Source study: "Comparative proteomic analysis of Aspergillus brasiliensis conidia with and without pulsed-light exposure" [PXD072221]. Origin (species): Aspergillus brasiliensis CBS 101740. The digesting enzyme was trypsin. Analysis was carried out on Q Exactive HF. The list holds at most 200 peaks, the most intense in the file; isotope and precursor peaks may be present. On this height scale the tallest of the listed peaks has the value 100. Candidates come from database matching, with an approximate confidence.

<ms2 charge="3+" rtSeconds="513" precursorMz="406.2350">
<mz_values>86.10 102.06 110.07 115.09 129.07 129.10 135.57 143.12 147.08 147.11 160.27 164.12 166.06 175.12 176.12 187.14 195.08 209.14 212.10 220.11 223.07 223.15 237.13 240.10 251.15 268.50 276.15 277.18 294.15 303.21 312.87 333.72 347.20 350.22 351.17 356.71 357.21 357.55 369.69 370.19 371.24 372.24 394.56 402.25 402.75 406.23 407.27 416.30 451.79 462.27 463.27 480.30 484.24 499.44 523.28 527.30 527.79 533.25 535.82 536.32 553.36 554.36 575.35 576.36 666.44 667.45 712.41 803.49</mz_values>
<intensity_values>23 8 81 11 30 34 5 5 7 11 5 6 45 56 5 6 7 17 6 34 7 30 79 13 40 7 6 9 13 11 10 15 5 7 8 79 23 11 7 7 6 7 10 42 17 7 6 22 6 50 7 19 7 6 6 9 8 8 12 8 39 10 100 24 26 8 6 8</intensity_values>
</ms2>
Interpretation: EQGVHLHLKR, high
Formula: C53H89N19O14
Theoretical neutral mass: 1215.6836 Da
Share of listed intensity explained: 37%
From protein: 60S ribosomal protein L21 (ASPBRDRAFT_37781, A0A1L9UUU2)
Protein positions: 70-79
Order not shown by the fragments: E1-Q2
What each peak is: {"110.07": "immonium H", "175.12": "y1", "402.25": "y6++", "553.36": "y4", "666.44": "y5", "86.10": "immonium L/I", "416.30": "y3", "480.30": "y8++", "402.75": "y6++ M+1", "333.72": "y5++", "294.15": "int. GVH", "240.10": "b2-H2O", "535.82": "y9-NH3++", "303.21": "y2", "554.36": "y4 M+1", "277.18": "y4++", "533.25": "b5-H2O", "667.45": "y5 M+1", "102.06": "a1", "803.49": "y6", "536.32": "y9-NH3++ M+1", "350.22": "int. VHL", "406.23": "parent+++", "451.79": "y7++", "176.12": "y1 M+1"}